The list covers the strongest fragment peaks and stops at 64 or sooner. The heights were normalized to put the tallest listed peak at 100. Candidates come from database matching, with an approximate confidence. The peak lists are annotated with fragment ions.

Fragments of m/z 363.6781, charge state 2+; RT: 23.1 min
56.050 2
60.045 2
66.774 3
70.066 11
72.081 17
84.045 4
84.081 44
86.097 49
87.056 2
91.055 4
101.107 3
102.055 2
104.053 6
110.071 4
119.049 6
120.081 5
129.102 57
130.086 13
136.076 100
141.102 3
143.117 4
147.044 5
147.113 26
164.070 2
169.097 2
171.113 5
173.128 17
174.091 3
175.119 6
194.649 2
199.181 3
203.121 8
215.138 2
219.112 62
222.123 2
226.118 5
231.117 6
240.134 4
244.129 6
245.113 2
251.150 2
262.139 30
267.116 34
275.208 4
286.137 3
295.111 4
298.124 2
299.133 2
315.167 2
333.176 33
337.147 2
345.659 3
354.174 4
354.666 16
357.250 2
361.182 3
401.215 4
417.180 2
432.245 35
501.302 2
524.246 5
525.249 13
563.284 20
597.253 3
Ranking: not identified

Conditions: Species of origin: Mus musculus. Experimental condition: material: whole brain; genotype: microglia-specific Grb2 knockout (Cx3cr1-Cre Grb2 fl/fl); health: hydrocephalus. The enzyme used for digestion was trypsin. Setup: Q Exactive Plus, HCD.